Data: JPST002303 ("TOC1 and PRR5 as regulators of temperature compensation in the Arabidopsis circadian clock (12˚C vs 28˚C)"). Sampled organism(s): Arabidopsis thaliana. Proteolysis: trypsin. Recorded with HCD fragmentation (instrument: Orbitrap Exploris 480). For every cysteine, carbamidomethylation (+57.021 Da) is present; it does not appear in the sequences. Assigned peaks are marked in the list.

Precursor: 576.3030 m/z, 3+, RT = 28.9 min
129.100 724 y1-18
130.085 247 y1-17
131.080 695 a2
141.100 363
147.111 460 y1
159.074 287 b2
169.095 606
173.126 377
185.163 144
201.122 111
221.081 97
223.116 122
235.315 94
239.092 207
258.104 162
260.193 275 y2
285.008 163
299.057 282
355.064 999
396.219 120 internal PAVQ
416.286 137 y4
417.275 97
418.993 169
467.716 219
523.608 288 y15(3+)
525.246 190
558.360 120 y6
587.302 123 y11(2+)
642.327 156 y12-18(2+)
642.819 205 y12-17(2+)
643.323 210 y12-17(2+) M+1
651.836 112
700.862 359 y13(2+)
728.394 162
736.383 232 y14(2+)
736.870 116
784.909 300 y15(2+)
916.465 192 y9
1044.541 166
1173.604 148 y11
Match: SAPAVQEKDENAAGVIK
Probability: 0.99
Could also be: nothing close
Mods: none; Formula: C73H123N21O27; Calculated mass: 1725.8897 Da; Precursor error: -1.5 ppm; Share of listed intensity explained: 52%; Backbone bonds with an ion: 9 of 16; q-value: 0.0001; Observed mass: 1725.887 Da